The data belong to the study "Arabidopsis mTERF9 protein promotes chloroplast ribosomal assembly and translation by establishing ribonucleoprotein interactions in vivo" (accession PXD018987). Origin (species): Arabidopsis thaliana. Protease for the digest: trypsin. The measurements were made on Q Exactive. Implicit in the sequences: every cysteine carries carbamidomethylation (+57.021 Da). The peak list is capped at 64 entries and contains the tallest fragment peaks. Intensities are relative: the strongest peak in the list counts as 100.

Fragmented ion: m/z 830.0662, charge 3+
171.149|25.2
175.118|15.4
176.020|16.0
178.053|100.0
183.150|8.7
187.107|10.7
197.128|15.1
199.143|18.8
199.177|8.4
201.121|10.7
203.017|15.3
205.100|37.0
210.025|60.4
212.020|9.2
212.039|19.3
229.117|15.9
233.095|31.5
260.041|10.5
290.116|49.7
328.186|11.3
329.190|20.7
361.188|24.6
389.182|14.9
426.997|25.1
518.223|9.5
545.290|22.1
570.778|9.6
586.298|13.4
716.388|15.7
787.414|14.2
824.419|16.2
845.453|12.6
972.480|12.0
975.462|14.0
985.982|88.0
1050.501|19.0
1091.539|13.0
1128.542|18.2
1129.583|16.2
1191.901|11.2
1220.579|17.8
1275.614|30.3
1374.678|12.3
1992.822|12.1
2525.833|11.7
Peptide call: TMGVEPVIMSAGELESDRAGEPGR
Chance of being right: 90%
Modifications: none
Elemental formula: C102H170N30O38S2
Cleavages seen: 7 of 23
Observed mass: 2487.177 Da
Identified fragments: y1 = 175.118 | a2 = 205.100 | b2 = 233.095 | b3 = 290.116 | y3 = 329.190 | a4 = 361.188 | b4 = 389.182 | b5 = 518.223 | y6 = 586.298 | y19++ = 985.982 | y20++ = 1050.501 | y21-NH3++ = 1091.539 | y22++ = 1128.542